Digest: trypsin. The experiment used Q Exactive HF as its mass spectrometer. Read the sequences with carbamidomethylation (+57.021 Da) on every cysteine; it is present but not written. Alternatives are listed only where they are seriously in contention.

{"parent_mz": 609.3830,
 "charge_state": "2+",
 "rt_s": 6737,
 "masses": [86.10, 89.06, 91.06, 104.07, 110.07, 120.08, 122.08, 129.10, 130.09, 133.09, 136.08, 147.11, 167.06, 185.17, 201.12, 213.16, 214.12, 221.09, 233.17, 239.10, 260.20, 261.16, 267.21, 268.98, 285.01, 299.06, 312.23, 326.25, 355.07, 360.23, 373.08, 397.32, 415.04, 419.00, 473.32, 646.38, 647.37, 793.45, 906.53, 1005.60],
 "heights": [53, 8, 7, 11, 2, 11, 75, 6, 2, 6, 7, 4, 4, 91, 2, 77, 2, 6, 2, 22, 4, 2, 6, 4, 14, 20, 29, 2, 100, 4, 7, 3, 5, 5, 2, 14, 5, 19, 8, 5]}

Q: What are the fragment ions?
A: y1 at 147.11 | y2 at 260.20 | y6 at 646.38 | y7 at 793.45 | y8 at 906.53 | y9 at 1005.60 | b2 at 213.16 | b3 at 312.23 | y1-18 at 129.10 | y1-17 at 130.09 | a2 at 185.17 | int LF-28 at 233.17 | int LF at 261.16 | int VLF at 360.23 | imm(L/I) at 86.10 | imm(F) at 120.08

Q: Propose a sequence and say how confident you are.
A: LVVLFGSEILK - firm, 99%